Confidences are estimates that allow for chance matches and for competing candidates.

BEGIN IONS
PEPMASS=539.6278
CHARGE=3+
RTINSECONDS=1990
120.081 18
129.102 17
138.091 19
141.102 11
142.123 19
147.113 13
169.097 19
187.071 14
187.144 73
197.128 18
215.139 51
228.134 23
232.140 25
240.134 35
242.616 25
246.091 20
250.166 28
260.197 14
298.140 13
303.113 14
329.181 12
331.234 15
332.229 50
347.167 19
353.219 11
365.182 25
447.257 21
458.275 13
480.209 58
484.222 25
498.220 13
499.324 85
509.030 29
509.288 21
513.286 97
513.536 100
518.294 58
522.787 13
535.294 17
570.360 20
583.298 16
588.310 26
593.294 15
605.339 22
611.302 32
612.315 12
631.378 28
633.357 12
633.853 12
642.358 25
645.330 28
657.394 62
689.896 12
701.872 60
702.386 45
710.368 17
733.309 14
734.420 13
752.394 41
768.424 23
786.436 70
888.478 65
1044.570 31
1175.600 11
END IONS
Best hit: ITLNMGVGEAIADK(+57.02)K, 90%
Elemental formula: C69H121N19O23S
Calculated mass: 1615.8603 Da
Bonds covered: 11 of 14
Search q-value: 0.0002
Measured neutral mass: 1615.862 Da
Order not fixed by the main ion series: G6-V7, G8-A10
Fragment ions:
147.113 → y1
332.229 → y2
447.257 → y3
518.294 → y4
631.378 → y5
888.478 → y8
1044.570 → y10
522.787 → y10^2
1175.600 → y11
588.310 → y11^2
645.330 → y12^2
701.872 → y13^2
752.394 → y14^2
215.139 → b2
129.102 → y1-18
197.128 → b2-18
612.315 → b6-18
187.144 → a2
303.113 → int NMG
329.181 → int TLN

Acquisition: The proteins were cleaved with trypsin. MS/MS fragmentation: HCD.